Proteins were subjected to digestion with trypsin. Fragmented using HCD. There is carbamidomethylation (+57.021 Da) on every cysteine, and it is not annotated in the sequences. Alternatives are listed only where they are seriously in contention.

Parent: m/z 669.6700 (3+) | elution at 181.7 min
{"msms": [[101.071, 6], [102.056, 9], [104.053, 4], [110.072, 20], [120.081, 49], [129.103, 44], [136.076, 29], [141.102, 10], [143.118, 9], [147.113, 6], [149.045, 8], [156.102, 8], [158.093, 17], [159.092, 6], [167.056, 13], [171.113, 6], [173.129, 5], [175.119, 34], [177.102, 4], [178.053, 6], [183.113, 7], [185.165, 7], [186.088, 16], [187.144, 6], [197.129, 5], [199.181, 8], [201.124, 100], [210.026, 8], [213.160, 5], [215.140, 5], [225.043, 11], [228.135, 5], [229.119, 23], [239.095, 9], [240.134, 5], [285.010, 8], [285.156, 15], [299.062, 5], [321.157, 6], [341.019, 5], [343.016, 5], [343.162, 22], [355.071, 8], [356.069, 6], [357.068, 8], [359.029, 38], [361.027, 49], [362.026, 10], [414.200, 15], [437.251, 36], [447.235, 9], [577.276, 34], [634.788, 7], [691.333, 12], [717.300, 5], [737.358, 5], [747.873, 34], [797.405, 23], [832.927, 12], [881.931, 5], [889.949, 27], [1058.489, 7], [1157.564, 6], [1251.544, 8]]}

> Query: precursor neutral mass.
The calculation (m/z − 1.00728) × 3 returns 2005.988 Da.

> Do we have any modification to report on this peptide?
No, there is none to report.

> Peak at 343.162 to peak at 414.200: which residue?
The step is 71.038; alanine (A) has residue mass 71.037 and matches it.

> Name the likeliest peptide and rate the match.
1) DINAVLIDMERQGDVYR, probability 99%

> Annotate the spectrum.
101.071 is Q immonium; 102.056 is E immonium; 104.053 is M immonium; 136.076 is Y immonium; 143.118 is AV-CO internal; 158.093 is y1-NH3; 171.113 is AV internal; 175.119 is y1; 185.165 is VL-CO internal; 186.088 is NA internal; 201.124 is a2; 213.160 is VL internal; 228.135 is IN internal; 229.119 is b2; 285.156 is NAV internal; 321.157 is y2-NH3; 343.162 is b3; 414.200 is b4; 437.251 is y3; 447.235 is y7^2+; 577.276 is y9^2+; 634.788 is y10^2+; 691.333 is y11^2+; 737.358 is y6; 747.873 is y12^2+; 797.405 is y13^2+; 832.927 is y14^2+; 889.949 is y15^2+; 1251.544 is y10-NH3

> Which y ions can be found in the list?
y1, y3, y6, y7, y9, y10, y11, y12, y13, y14 and y15.